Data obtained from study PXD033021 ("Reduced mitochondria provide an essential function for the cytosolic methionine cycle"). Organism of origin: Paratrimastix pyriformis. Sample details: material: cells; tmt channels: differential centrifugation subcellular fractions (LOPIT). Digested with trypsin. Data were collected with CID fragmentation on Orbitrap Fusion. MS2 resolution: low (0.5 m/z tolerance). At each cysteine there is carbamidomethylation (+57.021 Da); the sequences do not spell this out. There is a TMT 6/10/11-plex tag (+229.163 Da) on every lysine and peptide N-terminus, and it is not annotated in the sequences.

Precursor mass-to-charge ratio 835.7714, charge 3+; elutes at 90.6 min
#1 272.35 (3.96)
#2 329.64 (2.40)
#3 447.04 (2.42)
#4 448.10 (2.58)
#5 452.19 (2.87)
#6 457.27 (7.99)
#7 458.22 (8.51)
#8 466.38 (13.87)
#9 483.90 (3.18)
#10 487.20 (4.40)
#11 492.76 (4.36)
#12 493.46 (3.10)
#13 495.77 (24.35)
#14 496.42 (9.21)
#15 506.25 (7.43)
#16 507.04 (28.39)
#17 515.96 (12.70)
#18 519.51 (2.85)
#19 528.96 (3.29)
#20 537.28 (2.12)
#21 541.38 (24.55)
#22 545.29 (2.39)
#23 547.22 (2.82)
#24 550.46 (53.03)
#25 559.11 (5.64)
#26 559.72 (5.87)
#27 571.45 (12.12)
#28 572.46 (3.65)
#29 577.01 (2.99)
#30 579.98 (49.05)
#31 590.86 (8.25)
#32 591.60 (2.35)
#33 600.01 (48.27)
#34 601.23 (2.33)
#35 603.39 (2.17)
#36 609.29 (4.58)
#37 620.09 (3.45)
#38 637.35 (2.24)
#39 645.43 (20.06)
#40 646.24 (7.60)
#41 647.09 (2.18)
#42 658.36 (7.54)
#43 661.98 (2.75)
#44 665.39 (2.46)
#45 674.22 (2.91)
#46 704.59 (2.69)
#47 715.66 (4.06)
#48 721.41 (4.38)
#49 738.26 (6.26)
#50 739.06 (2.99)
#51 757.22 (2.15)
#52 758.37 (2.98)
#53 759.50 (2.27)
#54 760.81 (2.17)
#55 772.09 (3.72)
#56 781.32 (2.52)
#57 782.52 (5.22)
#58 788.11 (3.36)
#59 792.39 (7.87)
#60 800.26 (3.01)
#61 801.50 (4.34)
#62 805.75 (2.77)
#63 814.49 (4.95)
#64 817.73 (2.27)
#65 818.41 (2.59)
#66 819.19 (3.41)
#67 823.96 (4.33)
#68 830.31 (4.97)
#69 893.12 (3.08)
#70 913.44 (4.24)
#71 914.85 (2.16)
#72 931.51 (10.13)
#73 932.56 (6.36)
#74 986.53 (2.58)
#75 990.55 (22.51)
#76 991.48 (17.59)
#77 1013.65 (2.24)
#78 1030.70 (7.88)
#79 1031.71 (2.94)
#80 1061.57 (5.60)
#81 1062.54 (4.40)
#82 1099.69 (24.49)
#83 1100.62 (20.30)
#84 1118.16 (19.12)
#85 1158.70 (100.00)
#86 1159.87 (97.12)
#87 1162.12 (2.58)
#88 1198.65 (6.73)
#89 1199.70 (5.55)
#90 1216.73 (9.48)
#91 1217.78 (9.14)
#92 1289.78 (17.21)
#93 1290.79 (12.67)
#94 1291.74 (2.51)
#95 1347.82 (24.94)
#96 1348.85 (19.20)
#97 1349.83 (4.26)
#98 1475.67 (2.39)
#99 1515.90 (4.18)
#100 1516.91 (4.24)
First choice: EVISGDTVSVMPAPTATNPHPR, probability 0.99
Mods: only the fixed ones
Chemical formula: C105[13C]4H178N29[15N]O35S
Monoisotopic mass: 2504.2896 Da
Bonds covered: 9 of 21
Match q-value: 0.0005
Source protein: Ribonuclease TUDOR 1 (PAPYR_394, A0ABQ8UVL2)
Residues: 316-337
Organism: Paratrimastix pyriformis
Observed mass: 2504.292 Da
Order taken from the database: E1-I3, S4-T7, S9-V10, P14-A16, T17-H20, P21-R22
Interpreted peaks: 1158.70 [y11], 579.98 [y11^2+], 1347.82 [b11], 1099.69 [b9-H2O], 495.77 [y9^2+], 990.55 [y9], 1100.62 [b9-H2O isotope], 645.43 [y12^2+], 1348.85 [b11 isotope], 991.48 [y9 isotope], 1289.78 [y12], 466.38 [b7^2+], 515.96 [b8^2+], 1290.79 [y12 isotope], 571.45 [b3], 931.51 [b7], 1216.73 [b10], 1217.78 [b10 isotope], 1030.70 [b8], 932.56 [b7 isotope], 1061.57 [y10], 1062.54 [y10 isotope], 721.41 [y6], 1516.91 [b13 isotope], 1515.90 [b13], 272.35 [y2], 572.46 [b3 isotope], 788.11 [y15^2+], 893.12 [b16^2+], 1031.71 [b8 isotope], 603.39 [y5-NH3]